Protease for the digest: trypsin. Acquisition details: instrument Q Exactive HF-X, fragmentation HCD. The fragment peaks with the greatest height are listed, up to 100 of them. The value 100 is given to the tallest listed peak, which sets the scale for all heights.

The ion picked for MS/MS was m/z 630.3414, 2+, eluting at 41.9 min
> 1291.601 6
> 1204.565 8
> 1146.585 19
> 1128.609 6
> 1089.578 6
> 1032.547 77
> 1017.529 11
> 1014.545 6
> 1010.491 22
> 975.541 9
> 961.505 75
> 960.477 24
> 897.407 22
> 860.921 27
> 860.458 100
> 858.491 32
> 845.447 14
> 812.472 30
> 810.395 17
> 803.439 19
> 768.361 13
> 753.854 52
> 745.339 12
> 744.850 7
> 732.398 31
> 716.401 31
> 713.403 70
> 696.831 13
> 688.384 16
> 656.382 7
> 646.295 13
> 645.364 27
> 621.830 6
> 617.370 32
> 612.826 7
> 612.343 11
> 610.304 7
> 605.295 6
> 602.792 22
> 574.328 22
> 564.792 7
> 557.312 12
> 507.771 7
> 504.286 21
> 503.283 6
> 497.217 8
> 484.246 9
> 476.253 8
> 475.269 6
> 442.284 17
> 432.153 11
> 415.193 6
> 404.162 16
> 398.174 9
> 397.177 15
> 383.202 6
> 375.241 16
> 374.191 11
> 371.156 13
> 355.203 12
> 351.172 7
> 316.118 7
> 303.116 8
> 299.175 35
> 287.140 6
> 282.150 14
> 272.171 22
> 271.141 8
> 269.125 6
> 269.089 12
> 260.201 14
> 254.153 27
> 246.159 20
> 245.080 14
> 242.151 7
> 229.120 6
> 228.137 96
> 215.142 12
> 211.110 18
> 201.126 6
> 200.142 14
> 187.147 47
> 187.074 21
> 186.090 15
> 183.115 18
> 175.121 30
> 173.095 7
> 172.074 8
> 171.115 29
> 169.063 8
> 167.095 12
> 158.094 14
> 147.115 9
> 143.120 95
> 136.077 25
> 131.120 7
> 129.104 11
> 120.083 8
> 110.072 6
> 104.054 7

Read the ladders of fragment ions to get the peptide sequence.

Precursor record: m/z 630.3414 | charge 2+ | neutral mass 1258.668 Da.

The y ions, taken from the C-terminus, build up from water plus a proton (19.018):
y1 175.121: +156.103 = R
y3 375.241: +200.120 = a gap that fits L/I + S, or T + V (order open)
y4 504.286: +129.045 = E
y5 617.370: +113.084 = L/I
y6 732.398: +115.028 = D
y7 803.439: +71.041 = A
y8 860.458: +57.019 = G
y9 961.505: +101.047 = T
y10 1032.547: +71.042 = A
y11 1146.585: +114.038 = N
Last y -> MH+ (whole peptide): 113.09 = L/I

The b ladder begins at 1.007 (a proton) and is read from the N-terminus:
b2 228.137: +227.130 = a gap that fits A + R, or L/I + N, or Q + V (order open)
b3 299.175: +71.038 = A

These singly charged ions give only part of the sequence: LNATGADLE[200.120]R. L = Leu or Ile.

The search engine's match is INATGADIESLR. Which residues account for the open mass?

200.120 Da is SL, whose residues add up to 200.116.
Total: 1258.652 Da calculated, 1258.668 Da from the precursor.

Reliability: 0.99
Assignments: {"y8": 860.458, "b2": 228.137, "y10": 1032.547, "y9": 961.505, "b3": 299.175, "y5": 617.370, "y6": 732.398, "y1": 175.121, "y4": 504.286, "y7": 803.439, "y11": 1146.585, "b2-NH3": 211.110, "y3": 375.241, "b3-NH3": 282.150, "y1-NH3": 158.094, "a2": 200.142, "y11-H2O^2": 564.792, "y10-H2O^2": 507.771, "b4-NH3": 383.202, "precursor-NH3^2": 621.830, "NAT internal": 287.140}
Another precursor seems to contribute: EGLDEAAANELK (2+), giving y1 147.115, b2 187.074, y2 260.201, y5 574.328, y6 645.364, y7 716.401, y8 845.447, y9 960.477